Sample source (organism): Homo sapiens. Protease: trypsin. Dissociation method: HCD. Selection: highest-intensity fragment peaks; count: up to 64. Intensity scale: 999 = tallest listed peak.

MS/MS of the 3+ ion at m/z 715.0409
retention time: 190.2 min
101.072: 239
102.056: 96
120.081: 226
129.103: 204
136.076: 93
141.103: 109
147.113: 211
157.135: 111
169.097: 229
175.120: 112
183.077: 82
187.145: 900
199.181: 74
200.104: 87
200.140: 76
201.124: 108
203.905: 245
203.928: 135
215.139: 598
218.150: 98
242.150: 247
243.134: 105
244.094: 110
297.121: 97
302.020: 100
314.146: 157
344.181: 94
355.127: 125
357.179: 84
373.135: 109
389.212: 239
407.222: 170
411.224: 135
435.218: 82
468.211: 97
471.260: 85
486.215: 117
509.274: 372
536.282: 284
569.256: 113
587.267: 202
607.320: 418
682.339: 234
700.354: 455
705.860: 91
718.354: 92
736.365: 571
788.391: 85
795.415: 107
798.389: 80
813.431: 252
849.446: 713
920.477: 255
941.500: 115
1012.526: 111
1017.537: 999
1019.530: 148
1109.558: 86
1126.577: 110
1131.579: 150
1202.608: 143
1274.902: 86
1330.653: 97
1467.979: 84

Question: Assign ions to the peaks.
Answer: 101.072 = immonium Q, 102.056 = immonium E, 120.081 = immonium F, 129.103 = y1-H2O, 141.103 = PA-CO internal, 147.113 = y1, 169.097 = PA internal, 187.145 = a2, 200.104 = QA internal, 200.140 = y2-H2O, 201.124 = y2-NH3, 215.139 = b2, 218.150 = y2, 242.150 = QI internal, 243.134 = LE internal, 244.094 = DQ internal, 314.146 = QAN internal, 344.181 = b3, 355.127 = EDQ-H2O internal, 357.179 = DQI internal, 373.135 = EDQ internal, 389.212 = y4, 411.224 = PALE internal, 509.274 = y10++, 536.282 = y5, 569.256 = b5-H2O, 587.267 = b5, 607.320 = y6, 682.339 = b6-H2O, 700.354 = b6, 718.354 = y7-H2O, 736.365 = y7, 795.415 = b7-H2O, 813.431 = b7, 849.446 = y8, 920.477 = y9, 941.500 = b8, 1012.526 = b9, 1017.537 = y10, 1109.558 = b10-NH3, 1126.577 = b10, 1131.579 = y11, 1202.608 = y12, 1330.653 = y13

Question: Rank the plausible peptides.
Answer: TLEDQIIQANPALEAFGNAK, probability 99%